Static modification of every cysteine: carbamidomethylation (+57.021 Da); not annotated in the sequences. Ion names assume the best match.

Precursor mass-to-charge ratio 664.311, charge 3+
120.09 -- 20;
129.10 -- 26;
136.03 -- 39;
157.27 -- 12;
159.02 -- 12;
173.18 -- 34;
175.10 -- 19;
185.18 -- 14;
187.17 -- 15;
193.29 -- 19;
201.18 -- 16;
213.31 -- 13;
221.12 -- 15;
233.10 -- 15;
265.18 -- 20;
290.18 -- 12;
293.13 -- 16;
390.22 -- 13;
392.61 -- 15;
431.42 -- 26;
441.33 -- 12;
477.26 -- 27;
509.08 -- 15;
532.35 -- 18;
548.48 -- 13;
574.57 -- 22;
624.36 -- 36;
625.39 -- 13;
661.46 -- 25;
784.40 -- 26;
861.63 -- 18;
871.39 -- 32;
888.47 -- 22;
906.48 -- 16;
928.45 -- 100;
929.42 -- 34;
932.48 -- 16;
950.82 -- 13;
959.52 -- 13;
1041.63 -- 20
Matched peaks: 120.09: Imm-F; 136.03: Imm-Y; 175.10: y1; 265.18: a2; 293.13: b2; 390.22: y3; 477.26: y4; 509.08: b4; 532.35: b10++; 624.36: y5; 625.39: y5 iso1; 784.40: y6; 871.39: y7; 928.45: y8; 929.42: y8 iso1; 932.48: b9-H2O; 1041.63: y9
Best candidate: YETDVGLTAIGSCFSSQR (high)
Modified residues: only the fixed ones; Elemental formula: C84H131N23O31S; Explained intensity: 54%; Backbone bonds with an ion: 10 of 17; Protein match: Porin-like protein BU359 (BU359, P57440); Measured neutral mass: 1989.911 Da; Order not fixed by the main ion series: Y1-E2, T3-D4, V5-A9, S16-Q17

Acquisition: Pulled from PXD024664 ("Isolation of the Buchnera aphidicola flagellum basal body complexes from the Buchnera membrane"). organism=Buchnera aphidicola str. APS (Acyrthosiphon pisum). The sample: strain: APS (symbiont of Acyrthosiphon pisum); material: Buchnera cells isolated from pea aphids; host: Acyrthosiphon pisum line LSR1, 4th instar. Protease: trypsin. The mass spectrometer was Orbitrap Fusion. Fragments were measured at unit resolution, so match them within 0.5 m/z.